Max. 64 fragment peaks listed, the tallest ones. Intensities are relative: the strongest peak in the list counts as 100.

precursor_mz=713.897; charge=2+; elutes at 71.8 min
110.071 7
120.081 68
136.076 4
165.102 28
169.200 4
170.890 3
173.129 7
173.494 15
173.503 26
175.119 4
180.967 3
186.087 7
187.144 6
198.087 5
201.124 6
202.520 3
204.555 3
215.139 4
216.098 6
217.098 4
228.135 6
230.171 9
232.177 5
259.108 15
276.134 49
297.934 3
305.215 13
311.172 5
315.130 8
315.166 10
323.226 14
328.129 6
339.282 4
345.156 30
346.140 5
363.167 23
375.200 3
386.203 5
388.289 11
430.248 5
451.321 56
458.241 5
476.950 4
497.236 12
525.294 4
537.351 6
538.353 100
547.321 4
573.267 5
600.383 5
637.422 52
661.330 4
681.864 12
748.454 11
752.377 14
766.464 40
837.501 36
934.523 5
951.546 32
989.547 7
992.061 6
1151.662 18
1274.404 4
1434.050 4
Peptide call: FQSLNAEVSK(+304.21) - 0.99
Modified residues: a TMTpro tag on K10 | Formula: C57[13C]7H104N14[15N]2O20 | Share of listed intensity explained: 71% | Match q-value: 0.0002 | Protein's organism: Mus musculus | Neutral mass: 1425.779 Da
Fragment annotation:
120.08  Imm-F
173.13  int(SL-CO)
186.09  int(NA)
198.09  int(QS-H2O)
201.12  int(SL)
216.10  int(QS)
228.14  int(LN)
259.11  b2-NH3
276.13  b2
305.22  cleaved tag
315.13  int(NAE)
315.17  int(SLN)
345.16  b3-H2O
346.14  b3-NH3
363.17  b3
386.20  int(SLNA)
451.32  y1
458.24  b4-H2O
538.35  y2
573.27  b5-NH3
637.42  y3
661.33  b6
748.45  y4-H2O
766.46  y4
837.50  y5
934.52  y6-NH3
951.55  y6
1151.66  y8

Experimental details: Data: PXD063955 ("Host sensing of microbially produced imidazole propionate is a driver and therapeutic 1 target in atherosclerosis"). The sample comes from Mus musculus. The protease used was trypsin. Which instrument and fragmentation? Orbitrap Fusion and HCD.